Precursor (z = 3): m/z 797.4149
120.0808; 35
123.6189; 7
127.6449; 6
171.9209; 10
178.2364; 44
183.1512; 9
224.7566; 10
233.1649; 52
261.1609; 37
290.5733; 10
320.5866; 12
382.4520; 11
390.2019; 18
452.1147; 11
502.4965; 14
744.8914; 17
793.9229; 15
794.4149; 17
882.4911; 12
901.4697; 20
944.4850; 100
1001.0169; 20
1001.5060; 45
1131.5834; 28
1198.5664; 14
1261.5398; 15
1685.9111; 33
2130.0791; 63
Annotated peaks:
  1131.5834 y11
  793.9229 y15 2+
  1685.9111 y16 +V
  944.4850 y18 2+ +SD
  1001.0169 y19 2+ +I
  2130.0791 y20 +E
  261.1609 b2 +LF
  390.2019 b3 +E
  233.1649 a2
  120.0808 immonium F
Candidate: LFEISDVVLQDSAAETGAVNRR (confidence 0.90)
Mods: none | Molecular formula: C102H168N30O36 | Error: -0.4 ppm | Intensity explained: 59% | Backbone bonds with an ion: 6 of 21 | Source protein: Phenylalanine--tRNA ligase beta subunit (LOC113507104, A0A7E5WY30) | Location: 471-492

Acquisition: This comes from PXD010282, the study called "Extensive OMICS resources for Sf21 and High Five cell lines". Species in the dataset: Spodoptera frugiperda and Trichoplusia ni. Sample details: strain: High Five; material: cells; extract: tryptic peptides, high pH reversed-phase prefractionated; method: MaxQuant Andromeda peak list, HCD FTMS. Cleavage enzyme: trypsin. Processing: isotope clusters collapsed and converted to charge 1; other peaks left as measured.